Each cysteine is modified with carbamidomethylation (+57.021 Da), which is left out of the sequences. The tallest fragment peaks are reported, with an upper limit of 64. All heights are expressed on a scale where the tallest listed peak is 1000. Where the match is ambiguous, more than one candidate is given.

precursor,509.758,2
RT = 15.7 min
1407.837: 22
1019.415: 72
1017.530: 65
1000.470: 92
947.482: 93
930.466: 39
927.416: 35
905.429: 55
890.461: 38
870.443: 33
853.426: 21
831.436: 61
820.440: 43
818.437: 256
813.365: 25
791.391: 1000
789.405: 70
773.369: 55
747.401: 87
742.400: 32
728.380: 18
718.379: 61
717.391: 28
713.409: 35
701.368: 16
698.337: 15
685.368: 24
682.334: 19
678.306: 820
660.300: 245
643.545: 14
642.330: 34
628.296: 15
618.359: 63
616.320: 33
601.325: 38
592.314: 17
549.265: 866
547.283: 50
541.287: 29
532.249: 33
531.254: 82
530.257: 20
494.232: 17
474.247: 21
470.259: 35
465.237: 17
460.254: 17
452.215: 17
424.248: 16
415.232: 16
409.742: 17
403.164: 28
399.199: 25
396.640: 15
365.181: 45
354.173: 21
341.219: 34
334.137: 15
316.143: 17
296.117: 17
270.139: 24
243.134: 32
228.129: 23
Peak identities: {"y3 +MSK": 365.181, "y4 +S": 452.215, "y5 +P": 549.265, "y6 +E": 678.306, "y7 +L": 791.391, "y8 +V": 890.461, "y9 +G": 947.482, "y9^2": 474.247, "b3 +AGV": 228.129, "b4 +L": 341.219, "b5 +E": 470.259, "y5-18": 531.254, "y5-17": 532.249, "y6-18": 660.300, "y7-18": 773.369, "y9-17": 930.466, "y9-18^2": 465.237, "internal-LE": 243.134, "internal-PSMS": 403.164}
Suggested sequence: AGVLEPSMSK (very high, 99%)
Chemical formula: C43H75N11O15S
Explained intensity: 67%
Backbone bonds with an ion: 7 of 9
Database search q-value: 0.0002
Protein: T-complex protein 1 subunit alpha (PDIGIT_LOCUS1737, A0A9W4XKS5)
Position in protein: 523-532
Protein's organism: Periconia digitata
Measured neutral mass: 1017.501 Da
Order not shown by the fragments: M8-K10

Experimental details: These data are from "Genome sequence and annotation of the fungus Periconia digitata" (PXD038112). This one is from Periconia digitata. Recorded for this sample: strain: Y3 (CNCM I-4278); material: mycelium. Protease used: trypsin. Which instrument? timsTOF Pro.